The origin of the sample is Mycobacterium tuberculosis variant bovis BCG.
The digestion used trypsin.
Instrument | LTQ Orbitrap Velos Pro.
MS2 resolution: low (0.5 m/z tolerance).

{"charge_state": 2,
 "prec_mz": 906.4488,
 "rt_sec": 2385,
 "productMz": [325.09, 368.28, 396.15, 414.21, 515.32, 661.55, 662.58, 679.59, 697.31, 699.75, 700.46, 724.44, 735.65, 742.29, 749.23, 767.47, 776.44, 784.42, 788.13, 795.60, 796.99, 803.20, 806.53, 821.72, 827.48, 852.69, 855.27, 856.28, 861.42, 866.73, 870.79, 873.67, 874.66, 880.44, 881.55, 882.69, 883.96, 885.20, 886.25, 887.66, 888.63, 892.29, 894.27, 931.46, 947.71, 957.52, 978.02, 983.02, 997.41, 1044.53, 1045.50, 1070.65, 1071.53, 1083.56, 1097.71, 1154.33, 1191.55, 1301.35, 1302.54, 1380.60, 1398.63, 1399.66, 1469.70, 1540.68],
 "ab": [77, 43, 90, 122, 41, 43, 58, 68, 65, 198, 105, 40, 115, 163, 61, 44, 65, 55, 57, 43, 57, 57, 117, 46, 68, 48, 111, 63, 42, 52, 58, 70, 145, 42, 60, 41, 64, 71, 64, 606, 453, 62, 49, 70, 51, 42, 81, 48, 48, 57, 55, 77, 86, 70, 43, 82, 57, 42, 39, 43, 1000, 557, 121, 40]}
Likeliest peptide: SLAAAPFADILW[Dioxidation]M[Oxidation]ETK, fairly high
Modified residues: dioxidation on W12 and oxidation on M13
Elemental formula: C82H126N18O26S
Share of listed intensity explained: 46%
Bonds covered: 8 of 15
Organism: Mycobacterium tuberculosis
Fragment assignments: 742.29: y5 | 855.27: y6 | 1083.56: y8 | 1154.33: y9 | 1398.63: y11 | 699.75: y11^2+ | 1469.70: y12 | 735.65: y12^2+ | 1540.68: y13 | 806.53: y14^2+ | 414.21: b5 | 957.52: b10 | 1070.65: b11 | 1380.60: y11-H2O | 325.09: b4-H2O | 396.15: b5-H2O | 856.28: y6 iso1 | 1399.66: y11 iso1